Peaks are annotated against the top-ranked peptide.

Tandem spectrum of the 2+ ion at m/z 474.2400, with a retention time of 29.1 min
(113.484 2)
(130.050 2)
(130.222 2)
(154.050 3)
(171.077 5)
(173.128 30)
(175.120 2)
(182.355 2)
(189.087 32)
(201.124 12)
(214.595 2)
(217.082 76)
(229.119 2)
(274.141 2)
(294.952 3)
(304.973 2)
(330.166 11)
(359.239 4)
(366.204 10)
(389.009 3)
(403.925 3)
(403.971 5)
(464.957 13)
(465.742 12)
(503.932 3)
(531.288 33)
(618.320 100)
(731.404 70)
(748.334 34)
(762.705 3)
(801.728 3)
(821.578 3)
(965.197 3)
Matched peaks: no ion series assigned
Match: not identified
Observed mass: 946.465 Da

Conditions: Sample from Homo sapiens. The proteins had been digested by trypsin. Frag. method: HCD.